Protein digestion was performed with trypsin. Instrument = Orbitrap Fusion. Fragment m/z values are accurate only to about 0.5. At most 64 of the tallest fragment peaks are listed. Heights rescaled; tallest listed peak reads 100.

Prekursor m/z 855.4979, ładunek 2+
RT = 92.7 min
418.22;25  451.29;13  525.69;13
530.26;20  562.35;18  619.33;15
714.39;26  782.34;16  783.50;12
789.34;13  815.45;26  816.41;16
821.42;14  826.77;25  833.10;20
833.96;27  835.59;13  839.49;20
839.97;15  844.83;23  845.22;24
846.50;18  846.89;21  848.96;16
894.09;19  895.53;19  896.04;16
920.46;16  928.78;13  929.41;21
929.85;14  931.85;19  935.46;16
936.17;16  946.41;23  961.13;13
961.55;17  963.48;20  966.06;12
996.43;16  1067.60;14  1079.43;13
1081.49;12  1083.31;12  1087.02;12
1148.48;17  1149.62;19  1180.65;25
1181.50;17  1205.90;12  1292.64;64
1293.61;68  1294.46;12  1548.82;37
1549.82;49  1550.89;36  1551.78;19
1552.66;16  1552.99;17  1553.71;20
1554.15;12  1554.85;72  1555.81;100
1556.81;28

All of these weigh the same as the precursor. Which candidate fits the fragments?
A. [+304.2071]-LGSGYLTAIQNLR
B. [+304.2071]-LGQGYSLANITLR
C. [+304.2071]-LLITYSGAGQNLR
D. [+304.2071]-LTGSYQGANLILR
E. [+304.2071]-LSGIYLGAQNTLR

A, namely [+304.2071]-LGSGYLTAIQNLR. Matched ions (b and y): 14 for A, 3 for B, 4 for C, 3 for D and 6 for E.

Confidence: 99%
Identified fragments: b1 = 418.22 | y4 = 530.26 | b3 = 562.35 | b4 = 619.33 | y6 = 714.39 | b5 = 782.34 | y7 = 815.45 | y7 13C = 816.41 | p-H2O 2+ = 846.50 | b6 = 895.53 | b7 = 996.43 | b8 = 1067.60 | y10 = 1148.48 | b9 = 1180.65 | b9 13C = 1181.50 | y12 = 1292.64